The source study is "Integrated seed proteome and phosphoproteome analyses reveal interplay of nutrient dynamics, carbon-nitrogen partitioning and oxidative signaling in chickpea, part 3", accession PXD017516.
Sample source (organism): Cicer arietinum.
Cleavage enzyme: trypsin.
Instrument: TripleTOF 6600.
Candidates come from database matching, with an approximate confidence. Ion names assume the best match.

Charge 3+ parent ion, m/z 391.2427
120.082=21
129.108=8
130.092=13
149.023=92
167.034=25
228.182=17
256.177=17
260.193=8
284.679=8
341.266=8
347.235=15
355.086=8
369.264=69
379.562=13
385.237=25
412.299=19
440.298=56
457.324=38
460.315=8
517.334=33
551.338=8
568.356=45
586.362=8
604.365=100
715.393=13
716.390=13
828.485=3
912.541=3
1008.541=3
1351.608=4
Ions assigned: y2 at 260.193; y3 at 347.235; y4 at 460.315; y5 at 517.334; y6 at 604.365; b2 at 256.177; b3 at 369.264; b4 at 440.298; b5 at 568.356; b5++ at 284.679; b9 at 912.541; y6-H2O at 586.362; y7-NH3 at 715.393; b5-NH3 at 551.338; a2 at 228.182; a3 at 341.266; precursor-H2O+++ at 385.237
Likeliest peptide: RVLAQSGLSLK, almost certain, 99%
Modified residues: none | Calculated monoisotopic mass: 1170.7085 Da | Error: -1.9 ppm | Intensity explained: 63% | Cleavages seen: 8 of 10